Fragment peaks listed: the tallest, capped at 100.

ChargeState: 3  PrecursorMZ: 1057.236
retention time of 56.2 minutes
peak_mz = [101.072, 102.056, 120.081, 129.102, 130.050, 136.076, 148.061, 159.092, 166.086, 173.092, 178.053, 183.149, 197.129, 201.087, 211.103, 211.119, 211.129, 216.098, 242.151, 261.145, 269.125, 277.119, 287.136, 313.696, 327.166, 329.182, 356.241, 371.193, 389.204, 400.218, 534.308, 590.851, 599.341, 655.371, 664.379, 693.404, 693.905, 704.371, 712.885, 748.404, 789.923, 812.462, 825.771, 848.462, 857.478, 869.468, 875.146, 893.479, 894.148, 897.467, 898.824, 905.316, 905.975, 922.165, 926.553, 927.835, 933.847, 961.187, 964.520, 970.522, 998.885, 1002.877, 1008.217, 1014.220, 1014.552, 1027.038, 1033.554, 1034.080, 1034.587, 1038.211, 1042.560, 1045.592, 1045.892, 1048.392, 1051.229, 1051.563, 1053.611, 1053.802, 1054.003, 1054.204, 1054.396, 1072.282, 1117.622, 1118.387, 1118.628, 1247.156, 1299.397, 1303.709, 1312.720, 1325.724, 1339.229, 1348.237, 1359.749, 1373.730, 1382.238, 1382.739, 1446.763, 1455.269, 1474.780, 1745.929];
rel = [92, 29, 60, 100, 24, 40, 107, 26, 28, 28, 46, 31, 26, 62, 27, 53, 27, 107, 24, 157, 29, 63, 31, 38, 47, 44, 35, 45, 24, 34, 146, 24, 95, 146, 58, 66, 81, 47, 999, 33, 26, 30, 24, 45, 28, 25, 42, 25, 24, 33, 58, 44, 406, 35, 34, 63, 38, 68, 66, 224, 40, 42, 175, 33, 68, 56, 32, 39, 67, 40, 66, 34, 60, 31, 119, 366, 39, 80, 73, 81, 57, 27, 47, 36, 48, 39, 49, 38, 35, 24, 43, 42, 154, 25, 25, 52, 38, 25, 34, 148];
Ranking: {"KARNRLQAELEDATVDLERSTLLASQLE": 0.90}
Modified residues: none; Theoretical neutral mass: 3168.6739 Da
Fragment ions: b_12(2+) 712.885; b_16(2+) 905.975; parent-17(3+) 1051.563; y_2 261.145; y_12 1359.749; y_16 1745.929; b_9(2+) 534.308; b_11(2+) 655.371; parent-18(3+) 1051.229; y_1 148.061; SQ internal 216.098; Imm-Q 101.072; AE internal 201.087; b_18(2+) 1027.038; b_25-17(2+) 1382.739; y_10 13C 1118.628; b_12-17(2+) 704.371; y_10 1117.622; y_3-18 371.193; b_15(2+) 848.462; SQL internal 329.182; b_24-17(2+) 1339.229; b_22-17(2+) 1247.156; b_26-17(2+) 1446.763; b_23-17(2+) 1303.709; b_5(2+) 313.696; b_3 356.241; y_13 1474.780; LASQ internal 400.218; b_13(2+) 748.404; b_16-17(2+) 897.467; ASQ internal 287.136; ASQ-18 internal 269.125; Imm-E 102.056; AT internal 173.092; b_14-18(2+) 789.923; b_26(2+) 1455.269; b_25-18(2+) 1382.238; y_1-18 130.050; b_10(2+) 590.851; y_3 389.204; LQ internal 242.151

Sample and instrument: Organism(s): Macrostomum lignano. The sample: strain: DV1; material: tail tissue; extract: deglycosylated. Cleavage enzyme: Lys-N. How were the spectra acquired? On Q Exactive, using HCD.